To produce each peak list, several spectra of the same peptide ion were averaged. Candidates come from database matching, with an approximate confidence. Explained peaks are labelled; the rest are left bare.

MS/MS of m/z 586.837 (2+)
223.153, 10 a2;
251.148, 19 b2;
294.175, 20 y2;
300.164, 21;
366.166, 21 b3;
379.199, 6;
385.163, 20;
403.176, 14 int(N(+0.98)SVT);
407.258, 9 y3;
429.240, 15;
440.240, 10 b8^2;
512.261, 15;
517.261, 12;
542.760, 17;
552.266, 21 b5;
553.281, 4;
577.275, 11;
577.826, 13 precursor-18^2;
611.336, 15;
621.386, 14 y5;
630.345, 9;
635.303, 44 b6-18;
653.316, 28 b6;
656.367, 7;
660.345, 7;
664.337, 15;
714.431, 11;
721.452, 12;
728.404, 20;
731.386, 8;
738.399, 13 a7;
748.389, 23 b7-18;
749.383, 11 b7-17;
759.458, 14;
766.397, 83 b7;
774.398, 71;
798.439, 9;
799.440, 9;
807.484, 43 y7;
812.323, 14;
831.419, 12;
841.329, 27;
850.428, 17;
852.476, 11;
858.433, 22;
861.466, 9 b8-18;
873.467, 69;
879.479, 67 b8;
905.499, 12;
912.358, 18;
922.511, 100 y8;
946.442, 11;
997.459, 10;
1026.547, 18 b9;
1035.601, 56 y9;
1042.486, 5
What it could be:
  HLN(+0.98)SVTLLFK, probability 99%
PTMs: deamidation on N3
Explained intensity: 54%
Order taken from the database: S4-V5

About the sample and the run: The sample comes from Zea mays. Fragmentation | CID.